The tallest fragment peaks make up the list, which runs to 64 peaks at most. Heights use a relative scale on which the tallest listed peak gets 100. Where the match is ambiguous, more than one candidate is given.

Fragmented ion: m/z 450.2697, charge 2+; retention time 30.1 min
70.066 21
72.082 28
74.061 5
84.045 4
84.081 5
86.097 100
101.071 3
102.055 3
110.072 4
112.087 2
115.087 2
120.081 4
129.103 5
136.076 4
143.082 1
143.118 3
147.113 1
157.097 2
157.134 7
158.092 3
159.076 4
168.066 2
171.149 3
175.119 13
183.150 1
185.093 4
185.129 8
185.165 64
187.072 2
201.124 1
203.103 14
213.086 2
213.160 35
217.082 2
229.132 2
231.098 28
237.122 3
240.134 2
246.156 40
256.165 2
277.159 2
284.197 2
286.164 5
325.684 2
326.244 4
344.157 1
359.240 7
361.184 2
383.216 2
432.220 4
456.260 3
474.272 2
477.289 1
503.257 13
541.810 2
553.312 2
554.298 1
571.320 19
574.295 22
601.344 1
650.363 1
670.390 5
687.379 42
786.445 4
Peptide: IVLAAADAR
Chance of being right: 99%
Other contenders: none found
PTMs: none
Chemical formula: C39H70N12O12
Calculated mass: 898.5236 Da
Precursor error: +1.4 ppm
Protein match: Conserved domain protein (MXAN_1732, Q1DBJ1)
Position in protein: 520-528
Protein's organism: Myxococcus xanthus
Measured neutral mass: 898.525 Da
Order not fixed by the main ion series: none
Fragment matches:
- immonium L/I, 86.097
- a2, 185.165
- y7, 687.379
- y2, 246.156
- b2, 213.160
- immonium V, 72.082
- y6, 574.295
- y5, 503.257
- y1, 175.119
- int. LA, 185.129
- int. LA-28, 157.134
- y4, 432.220
- int. AD-28, 159.076
- b3, 326.244
- y8, 786.445
- y1-17, 158.092
- int. LAA, 256.165
- immonium R-17, 112.087
- int. AD, 187.072
- y3, 361.184
- y2-17, 229.132
- int. AA-28, 115.087
- int. VLA, 284.197
- int. AA, 143.082
- y3-17, 344.157

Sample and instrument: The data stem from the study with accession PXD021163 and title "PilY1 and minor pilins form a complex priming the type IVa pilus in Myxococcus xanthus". The sample analysed here came from Myxococcus xanthus DK 1622. The digesting enzyme was trypsin. Instrument = Q Exactive.